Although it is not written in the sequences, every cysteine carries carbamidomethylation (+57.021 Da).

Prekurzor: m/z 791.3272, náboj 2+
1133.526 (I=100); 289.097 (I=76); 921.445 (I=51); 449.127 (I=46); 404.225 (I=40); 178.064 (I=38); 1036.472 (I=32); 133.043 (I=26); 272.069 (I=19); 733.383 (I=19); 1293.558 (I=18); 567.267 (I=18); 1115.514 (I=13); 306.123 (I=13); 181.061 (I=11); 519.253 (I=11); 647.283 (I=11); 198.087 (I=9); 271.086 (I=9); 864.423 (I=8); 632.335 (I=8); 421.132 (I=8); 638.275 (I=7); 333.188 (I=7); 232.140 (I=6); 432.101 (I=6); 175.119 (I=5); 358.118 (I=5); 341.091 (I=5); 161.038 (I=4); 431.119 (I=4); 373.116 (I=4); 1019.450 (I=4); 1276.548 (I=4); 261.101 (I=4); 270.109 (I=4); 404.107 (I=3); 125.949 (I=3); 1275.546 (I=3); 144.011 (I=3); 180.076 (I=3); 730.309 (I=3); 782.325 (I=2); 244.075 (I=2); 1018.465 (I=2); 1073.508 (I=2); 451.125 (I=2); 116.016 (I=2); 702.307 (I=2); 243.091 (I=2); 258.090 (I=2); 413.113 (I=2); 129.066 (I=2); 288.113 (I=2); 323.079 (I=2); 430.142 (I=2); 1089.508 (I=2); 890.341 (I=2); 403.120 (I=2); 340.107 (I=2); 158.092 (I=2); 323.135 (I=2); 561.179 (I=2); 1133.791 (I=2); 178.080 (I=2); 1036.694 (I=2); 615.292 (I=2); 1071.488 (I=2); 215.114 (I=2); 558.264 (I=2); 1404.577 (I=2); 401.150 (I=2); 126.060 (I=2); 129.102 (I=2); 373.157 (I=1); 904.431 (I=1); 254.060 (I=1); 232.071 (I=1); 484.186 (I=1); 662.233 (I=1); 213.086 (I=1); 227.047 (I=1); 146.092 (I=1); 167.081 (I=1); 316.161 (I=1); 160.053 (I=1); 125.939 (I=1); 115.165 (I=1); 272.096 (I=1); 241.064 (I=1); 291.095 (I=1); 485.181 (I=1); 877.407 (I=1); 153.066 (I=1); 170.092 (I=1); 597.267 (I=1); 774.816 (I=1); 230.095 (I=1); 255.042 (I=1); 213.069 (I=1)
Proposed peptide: CQCPN(+0.98)GMTLDATGR
P(correct): 99%
Alternative assignments: none in contention
Chemical formula: C60H100N20O24S3; Mass error: +1.1 ppm; Matched intensity: 78%; Backbone bonds with an ion: 12 of 13; Neutral mass: 1580.640 Da; Order not fixed by the main ion series: C1-Q2
Assignments: [(133.043, "a1"), (158.092, "y1-NH3"), (175.119, "y1"), (213.086, "int. PN(+0.98)"), (215.114, "y2-NH3"), (230.095, "int. CP-CO"), (232.140, "y2"), (258.090, "int. CP"), (261.101, "a2"), (270.109, "int. PN(+0.98)G"), (271.086, "b2-H2O"), (272.069, "b2-NH3"), (289.097, "b2"), (316.161, "y3-NH3"), (333.188, "y3"), (373.116, "int. CPN(+0.98)"), (401.150, "int. PN(+0.98)GM"), (404.225, "y4"), (421.132, "a3"), (430.142, "int. CPN(+0.98)G"), (431.119, "b3-H2O"), (432.101, "b3-NH3"), (449.127, "b3"), (519.253, "y5"), (558.264, "y11-H2O^2+"), (567.267, "y11^2+"), (632.335, "y6"), (638.275, "y12-H2O^2+"), (647.283, "y12^2+"), (702.307, "y13-H2O^2+"), (733.383, "y7"), (782.325, "precursor-H2O^2+"), (864.423, "y8"), (921.445, "y9"), (1018.465, "y10-H2O"), (1019.450, "y10-NH3"), (1036.472, "y10"), (1115.514, "y11-H2O"), (1133.526, "y11"), (1275.546, "y12-H2O"), (1276.548, "y12-H2O 13C"), (1293.558, "y12"), (1404.577, "y13-NH3")]

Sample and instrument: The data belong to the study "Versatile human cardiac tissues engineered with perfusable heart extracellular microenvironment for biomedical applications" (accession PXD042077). Sample source (organism): Sus scrofa domesticus. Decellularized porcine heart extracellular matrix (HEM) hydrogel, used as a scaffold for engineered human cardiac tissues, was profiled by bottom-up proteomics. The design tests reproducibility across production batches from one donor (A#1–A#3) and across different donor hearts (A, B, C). Sample conditions: material: decellularized heart extracellular matrix hydrogel. The sample was digested using trypsin. Instrument used: Q Exactive HF. Fragmentation used: HCD.